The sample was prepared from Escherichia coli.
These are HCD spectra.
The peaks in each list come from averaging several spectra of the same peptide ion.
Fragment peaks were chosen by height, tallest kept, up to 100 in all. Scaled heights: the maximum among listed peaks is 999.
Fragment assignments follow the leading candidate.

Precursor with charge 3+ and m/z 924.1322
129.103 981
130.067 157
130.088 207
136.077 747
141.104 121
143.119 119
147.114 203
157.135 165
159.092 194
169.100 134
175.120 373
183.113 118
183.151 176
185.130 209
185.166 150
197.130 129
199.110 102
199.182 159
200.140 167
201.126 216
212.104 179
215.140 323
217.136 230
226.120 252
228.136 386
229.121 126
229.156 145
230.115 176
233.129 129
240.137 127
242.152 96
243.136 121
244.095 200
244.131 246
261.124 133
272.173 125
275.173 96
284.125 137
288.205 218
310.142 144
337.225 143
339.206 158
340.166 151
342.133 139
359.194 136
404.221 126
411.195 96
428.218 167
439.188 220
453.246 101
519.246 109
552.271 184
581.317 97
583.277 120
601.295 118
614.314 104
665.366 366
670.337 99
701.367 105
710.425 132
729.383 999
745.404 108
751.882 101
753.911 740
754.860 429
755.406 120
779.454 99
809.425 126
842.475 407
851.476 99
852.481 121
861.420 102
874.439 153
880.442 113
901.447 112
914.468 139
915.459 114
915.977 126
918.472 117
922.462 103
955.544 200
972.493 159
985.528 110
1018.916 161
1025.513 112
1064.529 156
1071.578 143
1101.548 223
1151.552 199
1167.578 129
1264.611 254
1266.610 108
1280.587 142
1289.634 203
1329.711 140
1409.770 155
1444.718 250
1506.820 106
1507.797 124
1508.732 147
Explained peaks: {"147.114": "y1 +K", "275.173": "y2 +Q", "404.221": "y3 +E", "519.246": "y4 +D", "729.383": "y6 +PL", "842.475": "y7 +I", "955.544": "y8 +I", "1409.770": "y12", "1506.820": "y13 +P", "753.911": "y13^2", "359.194": "b3 +ETK", "901.447": "b7", "972.493": "b8 +A", "1101.548": "b9 +E", "1264.611": "b10 +Y", "129.103": "y1-H2O", "130.088": "y1-NH3", "614.314": "y5-H2O", "745.404": "y13-NH3^2", "918.472": "precursor-NH3^3", "310.142": "int(PPD)", "342.133": "int(PDE)", "439.188": "int(PPDE)", "552.271": "int(PPDEL)", "583.277": "int(PLDEQ)", "665.366": "int(PPDELI)", "136.077": "immonium Y", "159.092": "immonium W"}
Likeliest peptide: ETKDWQLAEYPPDELIIPLDEQK
Confidence: 0.99
Alternatives: none found
Modifications: none; Monoisotopic mass: 2769.3749 Da; Intensity explained: 40%; Backbone bonds with an ion: 13 of 22